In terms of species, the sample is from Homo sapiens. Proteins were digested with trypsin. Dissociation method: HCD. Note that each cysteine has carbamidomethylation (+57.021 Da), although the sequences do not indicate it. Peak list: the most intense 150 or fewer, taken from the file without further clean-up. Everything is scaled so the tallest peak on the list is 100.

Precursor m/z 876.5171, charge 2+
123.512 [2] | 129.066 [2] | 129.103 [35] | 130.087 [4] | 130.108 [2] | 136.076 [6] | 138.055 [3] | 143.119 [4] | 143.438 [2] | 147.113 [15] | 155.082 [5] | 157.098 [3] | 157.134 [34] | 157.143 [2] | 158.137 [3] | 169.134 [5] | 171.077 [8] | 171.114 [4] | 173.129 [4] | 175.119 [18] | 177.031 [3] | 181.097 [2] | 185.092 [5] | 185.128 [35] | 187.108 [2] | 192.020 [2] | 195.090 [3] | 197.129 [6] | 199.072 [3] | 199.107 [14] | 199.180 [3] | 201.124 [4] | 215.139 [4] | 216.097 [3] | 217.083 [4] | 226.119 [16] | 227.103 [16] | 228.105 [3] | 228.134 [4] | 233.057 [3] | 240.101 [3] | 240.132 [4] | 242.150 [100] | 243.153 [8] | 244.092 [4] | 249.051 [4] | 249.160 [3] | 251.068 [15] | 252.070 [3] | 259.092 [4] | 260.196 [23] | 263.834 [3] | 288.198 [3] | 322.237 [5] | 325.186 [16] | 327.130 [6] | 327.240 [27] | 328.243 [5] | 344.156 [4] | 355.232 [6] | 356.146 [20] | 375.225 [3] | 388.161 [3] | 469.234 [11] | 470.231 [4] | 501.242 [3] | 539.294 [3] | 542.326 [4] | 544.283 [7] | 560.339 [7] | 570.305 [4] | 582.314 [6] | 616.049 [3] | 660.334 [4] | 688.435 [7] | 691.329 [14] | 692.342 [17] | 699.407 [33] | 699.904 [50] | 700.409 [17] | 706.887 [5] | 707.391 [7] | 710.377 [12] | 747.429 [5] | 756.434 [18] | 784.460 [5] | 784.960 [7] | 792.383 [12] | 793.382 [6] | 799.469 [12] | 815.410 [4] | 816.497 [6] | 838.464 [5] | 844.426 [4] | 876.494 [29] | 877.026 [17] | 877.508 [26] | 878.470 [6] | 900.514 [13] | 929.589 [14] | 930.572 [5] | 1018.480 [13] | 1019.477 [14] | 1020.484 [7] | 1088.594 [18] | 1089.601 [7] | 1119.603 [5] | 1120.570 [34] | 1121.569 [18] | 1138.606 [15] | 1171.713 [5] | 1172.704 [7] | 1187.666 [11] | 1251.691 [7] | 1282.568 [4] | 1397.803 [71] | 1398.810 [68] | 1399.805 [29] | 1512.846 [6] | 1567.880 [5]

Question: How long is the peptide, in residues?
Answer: It has 16 residues.

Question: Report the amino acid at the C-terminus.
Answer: K, lysine.

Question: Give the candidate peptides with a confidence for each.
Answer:
1. AIGLPEELIQKGKDIK (prob. 99%)

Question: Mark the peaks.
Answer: 147.113 y1 +K, 260.196 y2 +I, 375.225 y3 +D, 560.339 y5 +GK, 688.435 y6 +K, 816.497 y7 +Q, 929.589 y8 +I, 1171.713 y10 +EL, 1397.803 y12 +PE, 699.407 y12^2, 1567.880 y14 +GL, 784.460 y14^2, 185.128 b2 +AI, 242.150 b3 +G, 355.232 b4 +L, 710.377 b7 +PEE, 129.103 y1-H2O, 130.087 y1-NH3, 542.326 y5-H2O, 799.469 y7-NH3, 747.429 y13-NH3^2, 157.134 a2, 327.240 a4, 356.146 int(PEE), 469.234 int(LPEE), 582.314 int(PEELI), 158.137 a2+i, 243.153 b3+i, 328.243 a4+i, 699.904 y12^2+i, 700.409 y12^2+2i, 784.960 y14^2+i, 1398.810 y12+i, 1399.805 y12+2i

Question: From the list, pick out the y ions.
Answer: y1, y2, y3, y5, y6, y7, y8, y10, y12 and y14.

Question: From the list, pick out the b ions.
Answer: b2, b3, b4 and b7.

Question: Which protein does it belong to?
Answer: Fatty acid-binding protein, liver (FABP1, P07148), residues 21 to 36.

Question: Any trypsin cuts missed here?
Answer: It contains 2, located after K11 and K13.